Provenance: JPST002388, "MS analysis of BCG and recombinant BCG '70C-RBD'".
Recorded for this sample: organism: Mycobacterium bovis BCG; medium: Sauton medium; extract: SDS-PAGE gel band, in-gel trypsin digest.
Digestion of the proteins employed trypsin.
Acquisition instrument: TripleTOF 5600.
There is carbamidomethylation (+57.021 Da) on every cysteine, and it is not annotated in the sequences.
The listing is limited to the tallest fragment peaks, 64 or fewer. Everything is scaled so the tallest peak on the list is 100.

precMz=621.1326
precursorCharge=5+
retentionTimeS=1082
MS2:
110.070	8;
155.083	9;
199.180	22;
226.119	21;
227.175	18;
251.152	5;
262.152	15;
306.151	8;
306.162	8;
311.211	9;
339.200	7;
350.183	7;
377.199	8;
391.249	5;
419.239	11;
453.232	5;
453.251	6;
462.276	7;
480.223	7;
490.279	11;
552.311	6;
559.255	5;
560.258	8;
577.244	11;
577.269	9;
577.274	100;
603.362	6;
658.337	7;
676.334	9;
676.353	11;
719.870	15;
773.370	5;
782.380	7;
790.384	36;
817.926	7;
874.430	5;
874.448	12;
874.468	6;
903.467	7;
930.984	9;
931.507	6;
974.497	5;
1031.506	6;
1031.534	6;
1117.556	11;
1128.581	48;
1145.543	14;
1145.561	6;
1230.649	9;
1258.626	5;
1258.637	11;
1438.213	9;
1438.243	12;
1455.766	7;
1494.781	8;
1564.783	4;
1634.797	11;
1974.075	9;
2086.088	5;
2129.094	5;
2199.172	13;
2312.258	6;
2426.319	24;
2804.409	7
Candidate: ILAPAHLPQEQSQRPGHIPGAINVPW[+31.9898]SR - high
Calculated mass: 3100.6319 Da | Error: -1.7 ppm | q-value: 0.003 | Measured neutral mass: 3100.627 Da
Ions assigned: H immonium = 110.07; PG internal = 155.08; a2 = 199.18; PQ internal = 226.12; b2 = 227.18; HL internal = 251.15; y2 = 262.15; PAH internal = 306.15; LPQ internal = 339.20; APAH internal = 377.20; PAHL internal = 419.24; PGAIN internal = 453.25; b9-H2O++ = 462.28; y3 = 480.22; PGAINV internal = 552.31; y4-H2O = 559.26; y4 = 577.27; b6 = 603.36; y5-H2O = 658.34; y5 = 676.33; y6-NH3 = 773.37; y6 = 790.38; y7 = 903.47; b17++ = 930.98; y8 = 974.50; y9 = 1031.53; y10 = 1128.58; y26++ = 1438.24; b27-NH3++ = 1455.77; y27++ = 1494.78; b18 = 1974.08; b21 = 2199.17; b22 = 2312.26; b23 = 2426.32; y25 = 2804.41